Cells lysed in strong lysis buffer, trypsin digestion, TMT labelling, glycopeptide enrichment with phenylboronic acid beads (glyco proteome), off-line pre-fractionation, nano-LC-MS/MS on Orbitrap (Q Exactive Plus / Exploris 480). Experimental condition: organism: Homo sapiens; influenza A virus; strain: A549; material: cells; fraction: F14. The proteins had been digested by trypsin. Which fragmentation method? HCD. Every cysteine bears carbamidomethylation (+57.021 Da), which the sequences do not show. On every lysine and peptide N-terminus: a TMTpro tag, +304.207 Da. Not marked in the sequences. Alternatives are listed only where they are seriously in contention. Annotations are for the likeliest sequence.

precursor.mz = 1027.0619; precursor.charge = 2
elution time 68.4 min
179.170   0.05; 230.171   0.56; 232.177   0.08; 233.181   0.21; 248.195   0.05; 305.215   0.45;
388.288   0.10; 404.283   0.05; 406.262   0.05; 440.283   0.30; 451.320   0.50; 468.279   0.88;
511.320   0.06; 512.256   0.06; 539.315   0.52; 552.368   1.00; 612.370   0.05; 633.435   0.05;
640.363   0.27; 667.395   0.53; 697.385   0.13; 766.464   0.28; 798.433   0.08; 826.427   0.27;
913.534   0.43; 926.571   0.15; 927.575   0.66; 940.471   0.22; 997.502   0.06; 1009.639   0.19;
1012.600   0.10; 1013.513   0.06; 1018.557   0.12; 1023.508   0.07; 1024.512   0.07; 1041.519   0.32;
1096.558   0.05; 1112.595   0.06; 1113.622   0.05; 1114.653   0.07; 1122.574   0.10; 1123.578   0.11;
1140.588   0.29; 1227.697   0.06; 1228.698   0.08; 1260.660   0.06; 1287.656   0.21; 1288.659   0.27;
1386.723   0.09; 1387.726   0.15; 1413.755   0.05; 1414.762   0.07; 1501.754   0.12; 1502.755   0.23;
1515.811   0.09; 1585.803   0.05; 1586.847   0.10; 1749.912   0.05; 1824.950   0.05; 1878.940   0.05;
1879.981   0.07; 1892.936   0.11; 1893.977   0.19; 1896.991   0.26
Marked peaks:
- y1 +K, 451.320
- y2 +T, 552.368
- y3 +D, 667.395
- y4 +V, 766.464
- y5 +F, 913.534
- y6 +V, 1012.600
- y8 +NT, 1227.697
- y10 +GE, 1413.755
- b1 +Y, 468.279
- b2 +A, 539.315
- b3 +T, 640.363
- b4 +G, 697.385
- b5 +E, 826.427
- b6 +N, 940.471
- b7 +T, 1041.519
- b8 +V, 1140.588
- b9 +F, 1287.656
- b10 +V, 1386.723
- b11 +D, 1501.754
- b7-H2O, 1023.508
- b8-H2O, 1122.574
- a1, 440.283
- a2, 511.320
- a3, 612.370
- a5, 798.433
- a8, 1112.595
- tag ion, 305.215
- b7-H2O+i, 1024.512
- b8-H2O+i, 1123.578
- y8+i, 1228.698
- b9+i, 1288.659
- b10+i, 1387.726
- y10+i, 1414.762
Plausible peptides: {"YATGENTVFVDTK": "secure"}
PTMs: only the fixed ones; Formula: C80[13C]14H147N17[15N]4O29; Calculated monoisotopic mass: 2052.1025 Da; Precursor error: +3.3 ppm; Share of listed intensity explained: 67%; Bond coverage: 12 of 12; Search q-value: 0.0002; Species: Homo sapiens